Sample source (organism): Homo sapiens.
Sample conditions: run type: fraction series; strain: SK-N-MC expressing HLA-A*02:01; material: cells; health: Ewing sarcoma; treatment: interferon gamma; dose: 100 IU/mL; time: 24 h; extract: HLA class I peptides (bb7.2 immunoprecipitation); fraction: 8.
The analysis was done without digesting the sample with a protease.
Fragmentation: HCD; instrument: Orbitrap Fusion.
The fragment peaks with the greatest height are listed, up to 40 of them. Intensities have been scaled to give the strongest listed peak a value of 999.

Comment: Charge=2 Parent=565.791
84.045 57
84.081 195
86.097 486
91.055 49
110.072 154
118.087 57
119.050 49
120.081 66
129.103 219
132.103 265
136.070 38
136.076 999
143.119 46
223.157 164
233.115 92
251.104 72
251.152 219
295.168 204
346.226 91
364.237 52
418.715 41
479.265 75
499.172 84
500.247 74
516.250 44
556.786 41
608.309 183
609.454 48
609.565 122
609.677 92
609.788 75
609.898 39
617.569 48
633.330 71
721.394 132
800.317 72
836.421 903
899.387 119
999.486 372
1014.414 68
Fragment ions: 136.076 (imm. Y), 836.421 (b7), 86.097 (imm. L/I), 999.486 (b8), 132.103 (y1), 251.152 (b2), 295.168 (y2), 608.309 (b5), 223.157 (a2), 110.072 (imm. H), 721.394 (b6), 346.226 (b3-H2O), 479.265 (b4), 500.247 (b8 2+), 84.045 (imm. E-H2O), 364.237 (b3), 418.715 (b7 2+), 556.786 (prec-H2O 2+)
Sequence: HLIDELDYI
Confidence: 0.99
Not ruled out: none in contention
Modifications: none | Elemental formula: C52H79N11O17 | Theoretical neutral mass: 1129.5655 Da | Intensity explained: 72% | Backbone bonds with an ion: 7 of 8 | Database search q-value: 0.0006 | Organism: Homo sapiens | Measured neutral mass: 1129.567 Da